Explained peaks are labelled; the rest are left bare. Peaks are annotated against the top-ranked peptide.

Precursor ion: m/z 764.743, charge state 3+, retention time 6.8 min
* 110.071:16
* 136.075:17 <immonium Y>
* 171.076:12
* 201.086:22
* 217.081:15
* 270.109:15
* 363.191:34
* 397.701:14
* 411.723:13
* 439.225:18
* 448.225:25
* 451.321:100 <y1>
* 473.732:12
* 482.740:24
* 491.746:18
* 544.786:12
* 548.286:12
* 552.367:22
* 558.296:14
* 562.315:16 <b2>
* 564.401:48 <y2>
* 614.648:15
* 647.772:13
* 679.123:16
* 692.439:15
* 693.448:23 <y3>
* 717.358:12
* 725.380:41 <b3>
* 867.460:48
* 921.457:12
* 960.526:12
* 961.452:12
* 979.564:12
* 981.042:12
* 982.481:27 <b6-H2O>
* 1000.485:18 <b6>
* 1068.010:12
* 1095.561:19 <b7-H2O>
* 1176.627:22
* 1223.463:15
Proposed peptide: (+304.21)-EQYSTSLAQSEAELK(+304.21) [fairly high]
Calculated mass: 2291.2142 Da; Share of listed intensity explained: 37%; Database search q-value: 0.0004; Order not shown by the fragments: E1-Q2, S4-S6, L7-A12

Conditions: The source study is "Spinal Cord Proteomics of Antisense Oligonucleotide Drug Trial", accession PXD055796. The sample was sourced from Homo sapiens. Conditions of this sample: run type: fraction series; material: spinal cord tissue; extract: high-pH reversed-phase peptide fraction; fraction: 56. Proteins were digested with trypsin. Run on Orbitrap Astral, fragmented with HCD.